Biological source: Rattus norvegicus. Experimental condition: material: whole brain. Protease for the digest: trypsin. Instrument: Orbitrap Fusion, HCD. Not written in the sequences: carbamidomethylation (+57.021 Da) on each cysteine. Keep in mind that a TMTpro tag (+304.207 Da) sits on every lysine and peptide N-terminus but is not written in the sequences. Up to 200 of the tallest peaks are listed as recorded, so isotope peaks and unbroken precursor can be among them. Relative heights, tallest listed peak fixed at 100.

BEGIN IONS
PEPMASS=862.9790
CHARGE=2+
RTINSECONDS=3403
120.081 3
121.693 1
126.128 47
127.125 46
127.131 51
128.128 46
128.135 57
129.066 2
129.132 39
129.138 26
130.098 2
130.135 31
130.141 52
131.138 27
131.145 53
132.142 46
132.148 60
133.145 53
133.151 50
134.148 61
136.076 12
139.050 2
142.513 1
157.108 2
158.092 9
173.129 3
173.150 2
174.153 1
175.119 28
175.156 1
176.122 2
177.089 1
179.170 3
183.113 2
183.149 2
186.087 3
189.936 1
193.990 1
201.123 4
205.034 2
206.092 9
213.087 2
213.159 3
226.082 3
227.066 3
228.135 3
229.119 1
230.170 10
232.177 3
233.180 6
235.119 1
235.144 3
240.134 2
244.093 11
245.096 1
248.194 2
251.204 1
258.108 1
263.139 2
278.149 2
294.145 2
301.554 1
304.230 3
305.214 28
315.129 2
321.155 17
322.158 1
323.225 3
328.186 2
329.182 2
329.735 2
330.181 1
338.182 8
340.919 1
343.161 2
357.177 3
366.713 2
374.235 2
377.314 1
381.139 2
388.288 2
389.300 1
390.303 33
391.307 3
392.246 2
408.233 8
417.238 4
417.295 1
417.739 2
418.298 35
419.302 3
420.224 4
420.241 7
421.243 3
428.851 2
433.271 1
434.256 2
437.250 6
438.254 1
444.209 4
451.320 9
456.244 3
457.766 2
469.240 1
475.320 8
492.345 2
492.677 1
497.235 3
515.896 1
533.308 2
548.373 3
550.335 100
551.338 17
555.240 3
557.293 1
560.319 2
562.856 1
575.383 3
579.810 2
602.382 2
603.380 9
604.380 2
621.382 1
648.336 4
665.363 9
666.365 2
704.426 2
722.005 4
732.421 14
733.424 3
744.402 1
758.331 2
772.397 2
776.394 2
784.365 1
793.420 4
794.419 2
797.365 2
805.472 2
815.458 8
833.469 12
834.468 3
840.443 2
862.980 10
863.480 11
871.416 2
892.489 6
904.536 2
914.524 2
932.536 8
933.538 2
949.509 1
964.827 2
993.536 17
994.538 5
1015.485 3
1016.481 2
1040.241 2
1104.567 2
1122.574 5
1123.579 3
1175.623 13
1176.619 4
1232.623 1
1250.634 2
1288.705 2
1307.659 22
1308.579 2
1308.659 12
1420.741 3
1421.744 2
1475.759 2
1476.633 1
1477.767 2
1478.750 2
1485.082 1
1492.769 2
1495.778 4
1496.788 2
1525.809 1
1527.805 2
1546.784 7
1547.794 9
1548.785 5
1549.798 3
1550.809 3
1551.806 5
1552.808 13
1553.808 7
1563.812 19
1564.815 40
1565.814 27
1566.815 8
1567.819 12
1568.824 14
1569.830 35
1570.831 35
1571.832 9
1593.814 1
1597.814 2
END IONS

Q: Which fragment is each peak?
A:
y1+ +R	175.119
y2+ +Y	338.182
y3+ +V	437.250
y4+ +I	550.335
y5+ +D	665.363
y6+ +Q	793.420
y7+ +V	892.489
y8+ +T	993.536
y9+ +E	1122.574
y10+ +Q	1250.634
y11+ +G	1307.659
b1+ +I	418.298
b2+ +G	475.320
b3+ +Q	603.380
b4+ +E	732.421
b5+ +T	833.469
b6+ +V	932.536
b8+ +QD	1175.623
b9+ +I	1288.705
y1-H2O+	157.108
y1-NH3+	158.092
y2-NH3+	321.155
y3-NH3+	420.224
y4-NH3+	533.308
y5-NH3+	648.336
y6-NH3+	776.394
y9-H2O+	1104.567
y10-H2O+	1232.623
b5-H2O+	815.458
b6-H2O+	914.524
a1+	390.303
a3+	575.383
a4+	704.426
a5+	805.472
a6+	904.536
parent++	862.980
internal-TV-CO	173.129
internal-TV-H2O	183.113
internal-GQ	186.087
internal-TV	201.123
internal-IV	213.159
internal-VQ	228.135
internal-DI	229.119
internal-VY-CO	235.144
internal-QD	244.093
internal-QE	258.108
internal-VY	263.139
internal-GQE	315.129
internal-DIV	328.186
internal-TVQ	329.182
internal-VQD	343.161
internal-QDI	357.177
internal-TVQD	444.209
internal-VQDI	456.244
imm Y	136.076
intact tag	305.214
tag reporter	126.128
tag reporter	127.125
tag reporter	127.131
tag reporter	128.128
tag reporter	128.135
tag reporter	129.132
tag reporter	129.138
tag reporter	130.135
tag reporter	130.141
tag reporter	131.138
tag reporter	131.145
tag reporter	132.142
tag reporter	132.148
tag reporter	133.145
tag reporter	133.151
tag reporter	134.148
y1+ M+1	176.122
internal-QD M+1	245.096
y2-NH3+ M+1	322.158
a1+ M+1	391.307
b1+ M+1	419.302
y3+ M+1	438.254
y4+ M+1	551.338
b3+ M+1	604.380
y5+ M+1	666.365
b4+ M+1	733.424
y6+ M+1	794.419
b5+ M+1	834.468
parent++ M+1	863.480
b6+ M+1	933.538
y8+ M+1	994.538
y9+ M+1	1123.579
b8+ M+1	1176.619
y11+ M+1	1308.659

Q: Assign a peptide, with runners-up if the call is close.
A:
1) IGQETVQDIVYR (99%)

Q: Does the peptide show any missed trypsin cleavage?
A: No missed cleavages.

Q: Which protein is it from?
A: Mediator of RNA polymerase II transcription subunit 30 (Med30, A6HRF0), residues 36 to 47.

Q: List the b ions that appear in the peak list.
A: b1, b2, b3, b4, b5, b6, b8 and b9.